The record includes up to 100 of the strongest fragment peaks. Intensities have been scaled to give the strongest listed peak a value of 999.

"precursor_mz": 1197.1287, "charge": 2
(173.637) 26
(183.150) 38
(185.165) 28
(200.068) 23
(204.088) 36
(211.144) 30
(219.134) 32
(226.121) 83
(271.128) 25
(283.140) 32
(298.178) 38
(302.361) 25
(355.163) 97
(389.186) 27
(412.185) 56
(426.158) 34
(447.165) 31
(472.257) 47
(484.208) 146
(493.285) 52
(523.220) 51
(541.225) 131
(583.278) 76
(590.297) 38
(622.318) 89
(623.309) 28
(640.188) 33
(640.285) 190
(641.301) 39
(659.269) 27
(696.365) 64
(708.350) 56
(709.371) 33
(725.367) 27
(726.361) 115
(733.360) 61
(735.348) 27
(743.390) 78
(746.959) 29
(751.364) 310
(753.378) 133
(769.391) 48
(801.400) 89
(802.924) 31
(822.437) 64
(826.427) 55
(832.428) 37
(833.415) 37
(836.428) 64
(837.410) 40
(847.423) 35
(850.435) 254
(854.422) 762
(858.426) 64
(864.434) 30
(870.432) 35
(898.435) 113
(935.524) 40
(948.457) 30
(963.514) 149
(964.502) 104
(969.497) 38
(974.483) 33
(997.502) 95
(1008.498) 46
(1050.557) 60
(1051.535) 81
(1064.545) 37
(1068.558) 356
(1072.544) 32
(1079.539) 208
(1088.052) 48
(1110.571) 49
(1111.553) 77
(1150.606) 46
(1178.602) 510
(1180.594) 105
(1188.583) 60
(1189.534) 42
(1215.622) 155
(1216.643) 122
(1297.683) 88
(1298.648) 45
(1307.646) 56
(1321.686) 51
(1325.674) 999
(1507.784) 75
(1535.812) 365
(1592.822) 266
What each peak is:
183.15 internal PL-28
211.14 internal PL
219.13 y2
226.12 internal QP
283.14 internal QPG
298.18 b3-18
355.16 internal PQE
412.19 internal GPQE
426.16 internal C(+57.02)HQ
472.26 internal PGAVF
484.21 internal PQEE
583.28 internal PQEEV
622.32 internal PLGPQE
708.35 b6-18
726.36 b6
801.40 y7
826.43 a7
836.43 b16-18(2+)
854.42 b7
858.43 y8
974.48 y18-17(2+)
1008.50 b9
1050.56 y10-18
1051.54 y10-17
1068.56 y10
1079.54 b10
1088.05 b20(2+)
1150.61 a11
1178.60 b11
1215.62 y11
1297.68 y12-17
1307.65 b12-18
1325.67 b12
1535.81 b14
1592.82 b15
Best hit: TLTLC(+57.02)HQPGAVFPLGPQEEVLS
Confidence: very likely, 90%
Mods: carbamidomethylation on C5 | Chemical formula: C107H169N27O33S | Mass error: +13.9 ppm | Intensity explained: 61% | Source protein: E3 ubiquitin-protein ligase TRIM65 (TRIM65, Q6PJ69) | Organism: Homo sapiens | Residues the ladder does not order: T1-H6, P8-G9, P13-L14, P16-V20, L21-S22

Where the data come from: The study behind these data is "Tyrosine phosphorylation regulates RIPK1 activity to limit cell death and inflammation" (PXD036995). The sample material stems from Homo sapiens. The study asks how tyrosine phosphorylation of RIPK1 regulates TNF-induced cell death and inflammation. For the proteomics part, Flag-tagged human RIPK1 was overexpressed in HEK293T cells and immunoprecipitated to identify associated proteins, including candidate kinases, by LC-MS/MS of excised gel bands. The proteins underwent trypsin digestion. The spectra come from Orbitrap Fusion, and fragmentation was by HCD.